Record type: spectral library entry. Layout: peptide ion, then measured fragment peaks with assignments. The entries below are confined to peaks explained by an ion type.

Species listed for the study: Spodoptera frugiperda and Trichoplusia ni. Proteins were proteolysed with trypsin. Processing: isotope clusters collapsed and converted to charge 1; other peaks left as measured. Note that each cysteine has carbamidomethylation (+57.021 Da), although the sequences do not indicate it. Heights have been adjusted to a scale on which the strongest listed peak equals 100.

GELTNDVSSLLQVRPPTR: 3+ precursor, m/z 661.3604
(159.0765,6) a2
(175.1191,5) y1
(187.0717,14) b2
(187.1445,4) internal LT-28
(215.1393,5) internal LT
(300.1554,6) b3
(331.1261,5) internal TND
(470.2732,8) y4
(483.7963,4) y8^2
(725.4190,3) y13-18^2
(836.4733,5) y7-17
(949.5626,4) y8-17
(1166.7041,13) y10
(1253.7327,80) y11
(1352.8051,67) y12
(1467.8302,51) y13
(1564.8605,7) y14-17
(1581.8739,92) y14
(1682.9207,100) y15
(1795.9977,26) y16
Confidence: secure